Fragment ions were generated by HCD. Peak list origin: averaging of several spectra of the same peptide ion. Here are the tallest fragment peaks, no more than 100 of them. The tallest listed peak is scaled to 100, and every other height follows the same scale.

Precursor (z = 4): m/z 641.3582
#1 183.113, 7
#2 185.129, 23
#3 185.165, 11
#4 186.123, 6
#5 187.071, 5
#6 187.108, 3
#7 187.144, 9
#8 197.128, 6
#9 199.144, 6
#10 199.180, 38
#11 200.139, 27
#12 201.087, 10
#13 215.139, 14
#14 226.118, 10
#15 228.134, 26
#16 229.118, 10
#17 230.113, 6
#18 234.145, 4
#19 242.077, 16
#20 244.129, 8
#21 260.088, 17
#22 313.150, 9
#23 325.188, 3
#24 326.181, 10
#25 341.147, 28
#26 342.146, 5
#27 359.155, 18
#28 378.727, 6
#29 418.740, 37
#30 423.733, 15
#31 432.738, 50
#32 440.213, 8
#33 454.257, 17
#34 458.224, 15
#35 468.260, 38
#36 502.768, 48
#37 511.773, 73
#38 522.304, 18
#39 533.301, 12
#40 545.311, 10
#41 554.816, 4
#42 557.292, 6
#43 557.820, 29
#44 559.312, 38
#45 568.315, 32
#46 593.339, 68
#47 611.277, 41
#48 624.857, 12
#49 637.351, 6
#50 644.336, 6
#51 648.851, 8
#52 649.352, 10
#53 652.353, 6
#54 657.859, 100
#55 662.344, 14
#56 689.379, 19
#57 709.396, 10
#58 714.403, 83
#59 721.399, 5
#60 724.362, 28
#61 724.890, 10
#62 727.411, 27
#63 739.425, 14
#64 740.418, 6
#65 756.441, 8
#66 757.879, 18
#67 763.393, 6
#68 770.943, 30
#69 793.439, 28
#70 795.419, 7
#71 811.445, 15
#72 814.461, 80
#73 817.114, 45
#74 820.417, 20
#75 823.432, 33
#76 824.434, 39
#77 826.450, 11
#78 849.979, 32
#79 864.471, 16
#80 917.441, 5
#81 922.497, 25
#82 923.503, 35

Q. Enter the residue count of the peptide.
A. Residue count: 24.

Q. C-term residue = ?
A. Arginine, i.e. R.

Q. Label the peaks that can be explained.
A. 185.129 b2; 187.071 int. AD; 201.087 int. EA; 230.113 int. AAS; 313.150 int. PSQ; 359.155 int. EAAS; 378.727 y6²⁺; 423.733 b8-H2O²⁺; 432.738 b8²⁺; 468.260 b9²⁺; 502.768 b10-H2O²⁺; 511.773 b10²⁺; 522.304 y9²⁺; 557.820 y10²⁺; 559.312 b11-H2O²⁺; 568.315 b11²⁺; 593.339 y11²⁺; 624.857 b12²⁺; 648.851 y12-H2O²⁺; 649.352 y12-NH3²⁺; 657.859 y12²⁺; 689.379 b13²⁺; 709.396 b7-H2O; 714.403 y13²⁺; 724.890 b14²⁺; 727.411 b7; 739.425 y6-NH3; 740.418 y6-NH3 iso1; 756.441 y6; 770.943 y14²⁺; 793.439 y22³⁺; 795.419 b16-NH3²⁺; 814.461 y15²⁺; 817.114 y23³⁺; 826.450 y7-NH3; 849.979 y16²⁺; 864.471 b8

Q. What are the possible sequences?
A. {"IAADRLSHASLLEAASLSPSQLRR": "99%"}

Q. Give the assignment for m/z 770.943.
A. m/z: 770.943 | Ion: y14²⁺ | Description: the last 14 residues (LLEAASLSPSQLRR), charge 2+

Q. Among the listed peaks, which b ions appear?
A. b2, b7, b8, b9, b10, b11, b12, b13 and b14.